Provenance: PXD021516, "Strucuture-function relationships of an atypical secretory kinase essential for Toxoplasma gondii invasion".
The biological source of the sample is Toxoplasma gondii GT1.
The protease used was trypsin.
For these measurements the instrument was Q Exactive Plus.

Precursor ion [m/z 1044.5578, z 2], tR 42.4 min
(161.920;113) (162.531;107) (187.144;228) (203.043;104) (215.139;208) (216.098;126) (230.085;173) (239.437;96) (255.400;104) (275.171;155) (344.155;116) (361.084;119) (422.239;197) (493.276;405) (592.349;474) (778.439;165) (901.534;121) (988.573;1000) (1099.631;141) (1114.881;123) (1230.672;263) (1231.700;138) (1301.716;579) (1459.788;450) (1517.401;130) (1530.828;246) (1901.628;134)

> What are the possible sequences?
TLSQQASAANQPLSVVAFQK
P(correct): 99%

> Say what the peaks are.
275.171 = y2, 422.239 = y3, 493.276 = y4, 592.349 = y5, 778.439 = y7, 988.573 = y9, 1230.672 = y11, 1301.716 = y12, 1459.788 = y14, 1530.828 = y15, 215.139 = b2, 187.144 = a2, 216.098 = internal-SQ, 344.155 = internal-SQQ

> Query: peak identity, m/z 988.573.
At m/z 988.573: y9, corresponding to the last 9 residues (PLSVVAFQK), charge 1+.

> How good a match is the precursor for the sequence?
By calculation the m/z is 1044.5578, which means an error of 0.0 ppm.